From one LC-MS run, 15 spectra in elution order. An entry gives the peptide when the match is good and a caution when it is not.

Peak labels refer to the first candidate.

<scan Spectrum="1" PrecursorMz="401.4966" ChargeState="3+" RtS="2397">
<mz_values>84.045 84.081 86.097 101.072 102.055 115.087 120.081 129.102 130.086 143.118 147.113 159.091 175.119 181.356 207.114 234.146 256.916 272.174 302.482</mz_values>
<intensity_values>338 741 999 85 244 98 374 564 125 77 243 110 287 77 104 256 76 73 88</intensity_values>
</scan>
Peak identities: nothing assigned
Proposed peptides: unassigned

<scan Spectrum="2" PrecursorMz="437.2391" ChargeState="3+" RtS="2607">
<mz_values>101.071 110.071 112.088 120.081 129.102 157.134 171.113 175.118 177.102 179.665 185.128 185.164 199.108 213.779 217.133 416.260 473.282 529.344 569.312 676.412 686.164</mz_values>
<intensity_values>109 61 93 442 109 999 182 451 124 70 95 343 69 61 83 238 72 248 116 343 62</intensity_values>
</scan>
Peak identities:
175.118 y1
416.260 y3
473.282 y4
185.128 b2
157.134 a2
171.113 internal LG
101.071 imm. Q
112.088 imm. R-NH3
120.081 imm. F
Proposed peptides:
1. ALGFRYEGLQR - 70%

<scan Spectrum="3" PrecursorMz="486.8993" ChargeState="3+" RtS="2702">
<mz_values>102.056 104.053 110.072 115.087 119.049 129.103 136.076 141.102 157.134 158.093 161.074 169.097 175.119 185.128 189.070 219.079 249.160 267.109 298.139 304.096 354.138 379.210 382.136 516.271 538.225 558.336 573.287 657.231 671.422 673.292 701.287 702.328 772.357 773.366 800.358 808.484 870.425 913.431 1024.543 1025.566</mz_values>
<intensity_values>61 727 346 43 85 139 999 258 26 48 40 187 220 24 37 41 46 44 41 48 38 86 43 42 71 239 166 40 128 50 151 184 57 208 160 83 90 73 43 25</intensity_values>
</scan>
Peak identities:
175.119 y1
558.336 y5
671.422 y6
808.484 y7
189.070 b2
304.096 b3
158.093 y1-NH3
161.074 a2
354.138 internal SEH
102.056 imm. E
104.053 imm. M
110.072 imm. H
Proposed peptides:
1. MGDMSEHIAQLAR - 95%
Backbone bonds with an ion: 6 of 12

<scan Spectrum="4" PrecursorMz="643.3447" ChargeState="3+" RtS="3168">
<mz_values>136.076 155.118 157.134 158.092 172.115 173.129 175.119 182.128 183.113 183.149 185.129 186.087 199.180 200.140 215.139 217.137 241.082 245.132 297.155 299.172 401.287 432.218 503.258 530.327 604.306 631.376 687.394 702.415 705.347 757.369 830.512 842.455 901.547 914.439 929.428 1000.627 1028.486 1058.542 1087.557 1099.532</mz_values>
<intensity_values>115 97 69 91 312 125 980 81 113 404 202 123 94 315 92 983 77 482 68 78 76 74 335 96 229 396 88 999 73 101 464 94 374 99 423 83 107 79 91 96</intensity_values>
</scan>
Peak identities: nothing assigned
Proposed peptides: not identified
Part of the spectrum fits: KALEEADGDVAKATEILR/3 at m/z 643.68, with y1 175.119, b2 200.140, y3 401.287, y4 530.327, y5 631.376, y6 702.415, b7 757.369, y7 830.512, y8 901.547, b9 929.428, b10 1028.486, b11 1099.532

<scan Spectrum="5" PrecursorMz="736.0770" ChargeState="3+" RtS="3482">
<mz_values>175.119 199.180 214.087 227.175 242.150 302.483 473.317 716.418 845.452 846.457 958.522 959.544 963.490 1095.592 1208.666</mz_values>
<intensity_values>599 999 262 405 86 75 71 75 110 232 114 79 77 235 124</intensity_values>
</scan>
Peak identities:
175.119 y1
473.317 y4
716.418 y6
845.452 y7
958.522 y8
1095.592 y9
1208.666 y10
227.175 b2
199.180 a2
242.150 internal LQ
Proposed peptides:
1. LLQGESEKLLHLENELGKR - 90%
Backbone bonds with an ion: 8 of 18

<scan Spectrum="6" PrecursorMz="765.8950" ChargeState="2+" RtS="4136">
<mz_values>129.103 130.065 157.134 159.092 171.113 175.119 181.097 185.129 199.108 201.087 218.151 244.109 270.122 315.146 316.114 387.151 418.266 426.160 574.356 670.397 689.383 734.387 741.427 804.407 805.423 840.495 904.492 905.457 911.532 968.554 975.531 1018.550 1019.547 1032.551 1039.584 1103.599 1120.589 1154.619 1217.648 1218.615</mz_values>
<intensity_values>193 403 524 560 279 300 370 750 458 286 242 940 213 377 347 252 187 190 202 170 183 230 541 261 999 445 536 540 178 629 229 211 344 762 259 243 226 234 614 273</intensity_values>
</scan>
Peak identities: nothing assigned
Proposed peptides: none found
Part of the spectrum fits: IAEDAGAVAVM[+15.9949]ALER/2 at m/z 766.39, with y1 175.119, b2 185.129, y6 734.387, y7 805.423, y8 904.492, y9 975.531, y10 1032.551, y12 1218.615

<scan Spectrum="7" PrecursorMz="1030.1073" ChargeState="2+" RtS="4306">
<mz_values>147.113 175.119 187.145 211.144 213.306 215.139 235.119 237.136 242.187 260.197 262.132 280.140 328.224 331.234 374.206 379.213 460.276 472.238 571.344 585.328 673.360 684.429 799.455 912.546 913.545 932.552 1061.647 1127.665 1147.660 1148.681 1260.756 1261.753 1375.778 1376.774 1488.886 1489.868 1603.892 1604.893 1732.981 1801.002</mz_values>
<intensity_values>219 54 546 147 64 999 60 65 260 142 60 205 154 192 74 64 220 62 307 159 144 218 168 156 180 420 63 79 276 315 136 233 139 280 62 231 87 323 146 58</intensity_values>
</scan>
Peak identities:
147.113 y1
260.197 y2
331.234 y3
460.276 y4
932.552 y8
1260.756 y11
1375.778 y12
1603.892 y14
215.139 b2
328.224 b3
571.344 b5
684.429 b6
799.455 b7
912.546 b8
1127.665 b10
242.187 y2-H2O
187.145 a2
211.144 internal PI
374.206 internal PIY
472.238 internal KDLD
913.545 b8 13C
Proposed peptides:
1. TLIKDLDISKPIYVEAIK - 99%
Backbone bonds with an ion: 12 of 17

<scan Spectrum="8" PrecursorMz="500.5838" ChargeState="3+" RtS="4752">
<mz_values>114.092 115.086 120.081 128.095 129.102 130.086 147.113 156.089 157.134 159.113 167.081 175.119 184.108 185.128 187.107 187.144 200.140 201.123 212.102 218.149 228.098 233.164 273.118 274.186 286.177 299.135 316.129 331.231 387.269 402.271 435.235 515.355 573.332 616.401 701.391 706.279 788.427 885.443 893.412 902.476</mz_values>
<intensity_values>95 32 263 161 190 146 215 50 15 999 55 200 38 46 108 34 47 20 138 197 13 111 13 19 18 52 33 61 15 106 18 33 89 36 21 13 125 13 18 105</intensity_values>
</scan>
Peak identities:
175.119 y1
185.128 b2
286.177 b3
893.412 b8
157.134 a2
120.081 imm. F
Proposed peptides:
1. IATLDTYDGEVFR - 35%

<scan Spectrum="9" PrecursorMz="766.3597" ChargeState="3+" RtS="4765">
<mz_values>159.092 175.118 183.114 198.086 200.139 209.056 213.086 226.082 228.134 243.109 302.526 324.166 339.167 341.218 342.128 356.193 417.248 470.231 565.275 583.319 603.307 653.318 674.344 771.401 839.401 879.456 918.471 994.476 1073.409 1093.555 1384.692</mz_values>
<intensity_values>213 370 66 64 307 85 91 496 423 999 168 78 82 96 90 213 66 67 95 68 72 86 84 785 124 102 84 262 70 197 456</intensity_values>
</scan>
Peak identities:
175.118 y1
417.248 y3
603.307 y5
674.344 y6
771.401 y7
918.471 y8
324.166 b3
653.318 b6
839.401 b7
342.128 internal PDE
159.092 imm. W
Proposed peptides:
1. SVHLTDWPDEAQFPAADEIR - 90%
Backbone bonds with an ion: 9 of 19
Probable second peptide in the scan: NQINIIDTPGHVDFTVEVER/3 at m/z 766.06, with b2 243.109, b3 356.193, b4 470.231, b5 583.319, y7 879.456, y8 994.476, y9 1093.555

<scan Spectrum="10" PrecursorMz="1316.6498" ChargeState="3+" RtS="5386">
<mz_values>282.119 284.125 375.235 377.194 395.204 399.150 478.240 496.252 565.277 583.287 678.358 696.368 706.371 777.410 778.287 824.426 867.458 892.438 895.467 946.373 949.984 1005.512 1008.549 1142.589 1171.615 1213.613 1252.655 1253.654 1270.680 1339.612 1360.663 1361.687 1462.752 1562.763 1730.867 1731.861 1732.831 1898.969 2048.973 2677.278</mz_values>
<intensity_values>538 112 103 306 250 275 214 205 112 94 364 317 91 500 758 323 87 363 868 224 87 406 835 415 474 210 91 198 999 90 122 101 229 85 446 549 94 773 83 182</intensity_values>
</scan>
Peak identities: nothing assigned
Proposed peptides: not identified
Part of the spectrum fits: GHSITSLQAIYVPADDYTDPAPATTFAHLDATTELSR/3 at m/z 1315.98, with b3 282.119, y3 375.235, b4 395.204, b5 496.252, b6 583.287, b7 696.368, y6 706.371, y7 777.410, b8 824.426, y8 892.438, b9 895.467, b10 1008.549, b11 1171.615, y11 1213.613, b12 1270.680, y16 1730.867, y18 1898.969

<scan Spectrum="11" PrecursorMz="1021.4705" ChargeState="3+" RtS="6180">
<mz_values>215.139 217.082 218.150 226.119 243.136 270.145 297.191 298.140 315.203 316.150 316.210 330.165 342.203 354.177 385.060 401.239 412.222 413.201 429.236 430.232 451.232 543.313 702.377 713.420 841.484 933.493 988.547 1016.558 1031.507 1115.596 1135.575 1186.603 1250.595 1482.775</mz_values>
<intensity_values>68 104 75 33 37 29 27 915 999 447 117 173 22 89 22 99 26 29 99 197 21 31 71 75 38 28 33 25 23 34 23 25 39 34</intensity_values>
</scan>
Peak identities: nothing assigned
Proposed peptides: none found

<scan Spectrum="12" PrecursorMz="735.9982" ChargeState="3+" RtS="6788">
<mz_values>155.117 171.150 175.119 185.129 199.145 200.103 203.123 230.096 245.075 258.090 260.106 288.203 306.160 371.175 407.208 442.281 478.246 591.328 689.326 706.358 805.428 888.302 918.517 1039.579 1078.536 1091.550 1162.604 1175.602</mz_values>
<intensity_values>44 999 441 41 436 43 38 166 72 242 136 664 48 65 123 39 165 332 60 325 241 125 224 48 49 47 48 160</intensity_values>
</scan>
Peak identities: nothing assigned
Proposed peptides: not identified

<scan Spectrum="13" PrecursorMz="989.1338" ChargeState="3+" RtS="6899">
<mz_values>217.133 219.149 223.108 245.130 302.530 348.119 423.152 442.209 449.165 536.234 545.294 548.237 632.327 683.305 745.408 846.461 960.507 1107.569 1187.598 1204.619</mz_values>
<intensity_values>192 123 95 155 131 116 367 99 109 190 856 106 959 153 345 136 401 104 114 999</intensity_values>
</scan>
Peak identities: nothing assigned
Proposed peptides: unknown

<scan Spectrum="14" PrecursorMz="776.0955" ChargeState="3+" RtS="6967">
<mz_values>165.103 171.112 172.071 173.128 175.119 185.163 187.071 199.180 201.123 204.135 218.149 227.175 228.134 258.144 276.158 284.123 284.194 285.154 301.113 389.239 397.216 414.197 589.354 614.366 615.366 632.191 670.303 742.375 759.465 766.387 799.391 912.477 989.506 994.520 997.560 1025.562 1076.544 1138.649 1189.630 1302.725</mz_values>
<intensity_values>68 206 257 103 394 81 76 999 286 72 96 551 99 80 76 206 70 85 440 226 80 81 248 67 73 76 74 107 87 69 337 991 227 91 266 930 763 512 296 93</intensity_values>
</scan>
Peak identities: nothing assigned
Proposed peptides: unidentified
Part of the spectrum fits: VREELDGLILLSDDAVTVLEK/3 at m/z 776.43, with y2 276.158, y3 389.239, y5 589.354, b6 742.375, y7 759.465, b7 799.391, b8 912.477, b9 1025.562, y10 1076.544, b10 1138.649, y11 1189.630

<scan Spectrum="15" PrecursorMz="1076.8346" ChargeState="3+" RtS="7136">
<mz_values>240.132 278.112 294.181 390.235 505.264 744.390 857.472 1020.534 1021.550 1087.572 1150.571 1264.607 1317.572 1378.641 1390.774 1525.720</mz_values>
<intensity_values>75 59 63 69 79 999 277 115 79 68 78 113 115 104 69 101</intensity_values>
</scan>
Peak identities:
390.235 y4
505.264 y5
744.390 y8
857.472 y9
1020.534 y10
1264.607 y12
1378.641 y13
1525.720 y14
1317.572 b13
240.132 internal PAA
Proposed peptides:
1. TDAEGGEVTSEQIWSIFNDEYLPAADTAAK - 90%
Backbone bonds with an ion: 9 of 29

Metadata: The biological material was derived from Microbacterium sp. Sample conditions: strain: HG3. Proteolysis: trypsin. Recorded on Q Exactive HF.